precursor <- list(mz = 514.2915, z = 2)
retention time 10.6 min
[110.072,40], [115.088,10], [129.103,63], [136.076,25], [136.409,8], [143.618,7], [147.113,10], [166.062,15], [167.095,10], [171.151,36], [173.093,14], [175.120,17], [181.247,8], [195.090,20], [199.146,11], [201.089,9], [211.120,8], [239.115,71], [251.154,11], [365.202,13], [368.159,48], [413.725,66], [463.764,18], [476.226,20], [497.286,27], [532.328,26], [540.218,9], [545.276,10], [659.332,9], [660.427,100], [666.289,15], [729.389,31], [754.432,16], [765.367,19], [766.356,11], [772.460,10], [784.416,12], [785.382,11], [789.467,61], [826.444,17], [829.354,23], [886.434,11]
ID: THEPIFRK
Probability correct: 90%
PTMs: none
Monoisotopic mass: 1026.5611 Da
Error: +7.2 ppm
Explained intensity: 43%
Bonds covered: 4 of 7
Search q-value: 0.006
Stretches of unproven order: P4-R7
Fragment assignments: 147.113 -> y(1) +K | 660.427 -> y(5) | 789.467 -> y(6) +E | 463.764 -> y(7)++ +H | 239.115 -> b(2) +TH | 368.159 -> b(3) +E | 129.103 -> y(1)-H2O | 211.120 -> a(2) | 110.072 -> imm H

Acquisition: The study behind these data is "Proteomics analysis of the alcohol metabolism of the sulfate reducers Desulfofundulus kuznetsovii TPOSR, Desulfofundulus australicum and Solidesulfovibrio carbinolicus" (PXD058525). Experimental condition: material: cells; genotype: wild type; treatment: electron donor: methanol; dose: 20 mM; medium: sulfate basal medium with cobalt and vitamin B12; time: mid-exponential phase. The sample was digested using trypsin. Precursors were fragmented using HCD; instrument: Orbitrap Exploris 480.